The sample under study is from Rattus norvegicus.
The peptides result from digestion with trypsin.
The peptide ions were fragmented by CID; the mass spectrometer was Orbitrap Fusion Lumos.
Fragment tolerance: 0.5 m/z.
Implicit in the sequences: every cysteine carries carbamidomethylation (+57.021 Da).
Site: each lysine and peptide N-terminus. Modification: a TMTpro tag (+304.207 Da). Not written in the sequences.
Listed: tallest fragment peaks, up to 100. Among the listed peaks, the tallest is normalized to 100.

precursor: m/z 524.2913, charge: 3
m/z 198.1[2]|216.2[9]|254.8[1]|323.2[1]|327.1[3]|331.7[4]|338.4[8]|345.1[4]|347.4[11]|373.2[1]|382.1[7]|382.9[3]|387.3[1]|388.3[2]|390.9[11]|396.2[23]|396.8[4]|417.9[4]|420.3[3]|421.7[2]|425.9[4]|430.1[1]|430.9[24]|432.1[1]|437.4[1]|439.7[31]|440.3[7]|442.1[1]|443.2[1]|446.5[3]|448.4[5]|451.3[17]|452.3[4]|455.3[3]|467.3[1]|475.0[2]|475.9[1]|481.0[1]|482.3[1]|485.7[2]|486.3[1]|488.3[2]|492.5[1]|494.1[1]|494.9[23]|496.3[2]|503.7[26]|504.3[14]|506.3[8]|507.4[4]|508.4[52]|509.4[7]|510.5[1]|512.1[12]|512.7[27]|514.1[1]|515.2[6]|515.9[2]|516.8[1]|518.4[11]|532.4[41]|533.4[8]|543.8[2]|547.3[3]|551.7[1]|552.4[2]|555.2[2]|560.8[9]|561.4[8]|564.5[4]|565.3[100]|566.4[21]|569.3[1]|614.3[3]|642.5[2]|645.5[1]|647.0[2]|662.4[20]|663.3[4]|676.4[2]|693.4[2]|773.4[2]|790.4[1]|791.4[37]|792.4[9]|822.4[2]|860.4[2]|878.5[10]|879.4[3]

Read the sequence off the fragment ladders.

Precursor: m/z 524.2913; charge: 3+; neutral mass: 1569.852 Da.

y ladder, starting at 19.018 for water plus a proton, read from the C-terminus:
y1 451.3: +432.3 = K(+304.21)
y2 508.4: +57.1 = G
y3 565.3: +56.9 = G
y4 693.4: +128.1 = Q
Mass difference, last y ion to MH+: 877.5 = a stretch of undetermined residues

b ladder, starting at 1.007 for a proton, read from the N-terminus:
b1 420.3: +419.3 = D with the terminal +304.21
b3 662.4: +242.1 = a gap consistent with E + L/I, or N + Q
b4 791.4: +129.0 = E
b5 878.5: +87.1 = S

From these steps alone: D(242.1 Da)ESQGGK.

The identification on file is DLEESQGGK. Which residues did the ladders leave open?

242.1: LE, 242.127 by calculation
Calculated mass 1569.850 Da; observed 1569.852 Da.

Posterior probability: 0.99
Ions assigned:
y4^2: 347.4
y5^2: 390.9
b4^2: 396.2
b1: 420.3
b5-18^2: 430.9
b5^2: 439.7
y1: 451.3
y1+i: 452.3
y6^2: 455.3
b6-18^2: 494.9
b6^2: 503.7
y2: 508.4
y2+i: 509.4
p-18^3: 518.4
b7^2: 532.4
b8^2: 560.8
y3: 565.3
y3+i: 566.4
b3: 662.4
b3+i: 663.3
y4: 693.4
b4-18: 773.4
b4: 791.4
b4+i: 792.4
b5-18: 860.4
b5: 878.5
b5+i: 879.4